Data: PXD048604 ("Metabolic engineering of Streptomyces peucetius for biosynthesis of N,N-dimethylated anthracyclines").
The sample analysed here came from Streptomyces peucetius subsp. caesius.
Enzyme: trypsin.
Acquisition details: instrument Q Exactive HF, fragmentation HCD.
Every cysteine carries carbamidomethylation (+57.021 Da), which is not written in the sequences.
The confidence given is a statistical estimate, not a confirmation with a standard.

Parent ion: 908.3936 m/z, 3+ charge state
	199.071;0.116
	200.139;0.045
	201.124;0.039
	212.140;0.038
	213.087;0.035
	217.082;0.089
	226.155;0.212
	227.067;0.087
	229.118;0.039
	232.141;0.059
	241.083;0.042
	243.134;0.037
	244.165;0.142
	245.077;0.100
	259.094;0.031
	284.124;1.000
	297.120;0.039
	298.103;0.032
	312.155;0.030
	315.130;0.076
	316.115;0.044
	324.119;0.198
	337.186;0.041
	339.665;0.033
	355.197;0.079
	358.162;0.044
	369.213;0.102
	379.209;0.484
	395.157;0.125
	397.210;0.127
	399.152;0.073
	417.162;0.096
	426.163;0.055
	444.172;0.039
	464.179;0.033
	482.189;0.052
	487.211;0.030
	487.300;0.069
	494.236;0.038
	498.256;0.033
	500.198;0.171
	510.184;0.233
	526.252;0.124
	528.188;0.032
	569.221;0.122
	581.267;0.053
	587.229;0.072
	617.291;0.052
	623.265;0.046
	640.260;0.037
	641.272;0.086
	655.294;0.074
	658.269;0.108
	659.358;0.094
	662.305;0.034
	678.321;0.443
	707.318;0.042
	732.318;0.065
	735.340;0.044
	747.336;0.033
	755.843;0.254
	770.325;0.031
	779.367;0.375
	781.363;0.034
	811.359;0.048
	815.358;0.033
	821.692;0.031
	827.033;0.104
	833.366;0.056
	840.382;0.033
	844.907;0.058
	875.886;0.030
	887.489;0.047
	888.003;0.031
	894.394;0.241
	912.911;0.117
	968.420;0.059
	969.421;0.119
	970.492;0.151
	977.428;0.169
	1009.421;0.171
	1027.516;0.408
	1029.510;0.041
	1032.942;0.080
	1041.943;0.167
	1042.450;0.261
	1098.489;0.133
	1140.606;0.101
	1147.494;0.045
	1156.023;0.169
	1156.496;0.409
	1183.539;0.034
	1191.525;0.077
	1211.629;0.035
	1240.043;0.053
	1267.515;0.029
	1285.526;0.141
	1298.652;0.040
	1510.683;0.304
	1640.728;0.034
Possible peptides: {"EDPADLEEGQEPKEFDDTPSDFGR": 0.99}
Calculated mass: 2722.1518 Da; Bonds covered: 18 of 23; Source protein: Transcription termination/antitermination protein NusA (nusA, A0ABY6IFQ4); Position in protein: 61-84; Neutral mass: 2722.159 Da; Order taken from the database: E1-D2, A4-D5, G9-E11, G23-R24
Ions assigned:
internal DL-CO: 201.124
internal DP: 213.087
a2: 217.082
internal PK: 226.155
b2-H2O: 227.067
internal DL: 229.118
y2: 232.141
internal EE-H2O: 241.083
internal LE: 243.134
b2: 245.077
internal EE: 259.094
internal DPA: 284.124
internal EGQ-H2O: 297.120
internal EEG-H2O: 298.103
internal EGQ: 315.130
internal EEG: 316.115
b3-H2O: 324.119
internal EPK-H2O: 337.186
y6++: 339.665
internal EPK: 355.197
internal DLE: 358.162
y3: 379.209
b4-H2O: 395.157
internal PADL: 397.210
internal DPAD: 399.152
internal EEGQ: 444.172
y4: 494.236
a5: 500.198
b5-H2O: 510.184
internal PADLE: 526.252
b5: 528.188
y5: 581.267
internal PKEFD: 617.291
b6-H2O: 623.265
b6: 641.272
internal PADLEE: 655.294
y6: 678.321
y12++: 707.318
internal PKEFDD: 732.318
y13-NH3++: 747.336
y13++: 755.843
b7: 770.325
y7: 779.367
y14-H2O++: 811.359
y22+++: 827.033
y15-NH3++: 875.886
y8: 894.394
y16++: 912.911
y17-H2O++: 968.420
y17++: 977.428
y9: 1009.421
y18-H2O++: 1032.942
y18++: 1041.943
y18++ M+1: 1042.450
y19++: 1098.489
y20-NH3++: 1147.494
y10: 1156.496
y21++: 1191.525
y22++: 1240.043
y11-H2O: 1267.515
y11: 1285.526
y13: 1510.683